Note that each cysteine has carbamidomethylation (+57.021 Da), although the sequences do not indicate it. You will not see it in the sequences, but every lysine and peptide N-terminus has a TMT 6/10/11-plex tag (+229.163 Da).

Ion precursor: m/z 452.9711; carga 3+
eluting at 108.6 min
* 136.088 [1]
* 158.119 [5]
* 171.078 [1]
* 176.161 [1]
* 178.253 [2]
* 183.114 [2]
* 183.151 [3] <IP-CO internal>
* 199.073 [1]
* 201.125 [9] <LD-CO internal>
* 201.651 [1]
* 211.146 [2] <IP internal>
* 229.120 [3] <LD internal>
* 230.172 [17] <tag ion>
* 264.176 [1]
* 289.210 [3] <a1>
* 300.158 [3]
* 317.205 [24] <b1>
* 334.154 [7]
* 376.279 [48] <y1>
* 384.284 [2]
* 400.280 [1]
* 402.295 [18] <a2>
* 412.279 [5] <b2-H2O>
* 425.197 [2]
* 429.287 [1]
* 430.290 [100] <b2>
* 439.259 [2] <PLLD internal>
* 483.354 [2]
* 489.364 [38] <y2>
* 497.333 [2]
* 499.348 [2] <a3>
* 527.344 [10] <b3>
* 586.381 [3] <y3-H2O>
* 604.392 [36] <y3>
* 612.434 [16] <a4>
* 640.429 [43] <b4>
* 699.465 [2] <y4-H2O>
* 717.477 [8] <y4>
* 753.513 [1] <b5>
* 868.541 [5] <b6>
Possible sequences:
1. SIPLLDLK (near certain, 99%)
Mods: only the fixed ones | Theoretical neutral mass: 1355.8794 Da | Error: +8.9 ppm | Explained intensity: 91% | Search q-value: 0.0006 | Neutral mass: 1355.891 Da | Stretches of unproven order: none

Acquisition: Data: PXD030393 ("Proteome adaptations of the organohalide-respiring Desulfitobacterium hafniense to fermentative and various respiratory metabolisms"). In terms of species, the sample is from Desulfitobacterium hafniense DCB-2. Conditions of this sample: strain: DCB-2; material: cells; extract: OFF-Gel peptide fraction; fraction: 07. Enzyme used for proteolysis: trypsin. Instrument: Orbitrap Fusion Lumos, HCD.